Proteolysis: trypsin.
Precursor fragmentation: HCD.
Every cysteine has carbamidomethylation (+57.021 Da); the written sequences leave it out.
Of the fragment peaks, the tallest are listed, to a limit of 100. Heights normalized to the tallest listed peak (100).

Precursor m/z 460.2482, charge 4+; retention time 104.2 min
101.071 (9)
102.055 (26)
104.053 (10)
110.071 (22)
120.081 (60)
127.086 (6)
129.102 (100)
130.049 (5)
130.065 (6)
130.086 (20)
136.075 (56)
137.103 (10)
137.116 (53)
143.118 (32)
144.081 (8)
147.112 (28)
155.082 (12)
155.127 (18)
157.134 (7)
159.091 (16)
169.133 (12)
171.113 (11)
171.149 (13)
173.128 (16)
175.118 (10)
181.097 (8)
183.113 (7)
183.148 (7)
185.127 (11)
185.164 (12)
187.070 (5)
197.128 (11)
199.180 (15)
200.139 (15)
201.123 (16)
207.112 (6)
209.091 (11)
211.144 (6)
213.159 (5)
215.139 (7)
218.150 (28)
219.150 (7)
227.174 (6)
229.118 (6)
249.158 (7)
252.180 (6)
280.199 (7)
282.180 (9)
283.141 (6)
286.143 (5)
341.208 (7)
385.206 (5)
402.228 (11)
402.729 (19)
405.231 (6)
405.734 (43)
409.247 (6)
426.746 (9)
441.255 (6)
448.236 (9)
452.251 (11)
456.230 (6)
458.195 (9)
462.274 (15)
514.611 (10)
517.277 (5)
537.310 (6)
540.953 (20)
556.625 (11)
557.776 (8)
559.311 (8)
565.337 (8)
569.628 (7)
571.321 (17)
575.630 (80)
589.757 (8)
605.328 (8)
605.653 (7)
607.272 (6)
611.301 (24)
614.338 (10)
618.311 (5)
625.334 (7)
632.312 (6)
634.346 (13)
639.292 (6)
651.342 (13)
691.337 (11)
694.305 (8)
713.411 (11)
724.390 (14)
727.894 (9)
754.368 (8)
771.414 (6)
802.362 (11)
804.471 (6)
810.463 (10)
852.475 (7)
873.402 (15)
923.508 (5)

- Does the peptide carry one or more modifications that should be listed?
  Yes - deamidation on N5.

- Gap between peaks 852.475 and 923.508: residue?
  Taking the difference yields 71.033, in agreement with alanine (A), residue mass 71.037.

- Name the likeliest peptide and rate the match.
    LGERN(deam)GSSLAKIYTEAK (confidence 99%)

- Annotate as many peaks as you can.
  m/z 102.055: imm. E
m/z 129.102: y1-H2O
m/z 130.086: y1-NH3
m/z 136.075: imm. Y
m/z 143.118: a2
m/z 147.112: y1
m/z 171.113: b2
m/z 200.139: y2-H2O
m/z 201.123: y2-NH3
m/z 218.150: y2
m/z 286.143: b5²⁺
m/z 426.746: y7²⁺
m/z 448.236: y4
m/z 458.195: int(GERN(deam))
m/z 540.953: b15³⁺
m/z 556.625: y15³⁺
m/z 575.630: y16³⁺
m/z 605.328: b12-H2O²⁺
m/z 611.301: y5
m/z 614.338: b12²⁺
m/z 625.334: y12-H2O²⁺
m/z 634.346: y12²⁺
m/z 724.390: y6
m/z 802.362: b8
m/z 852.475: y7
m/z 923.508: y8

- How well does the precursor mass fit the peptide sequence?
  m/z calculated: 460.2468. Resulting error: +3.0 ppm.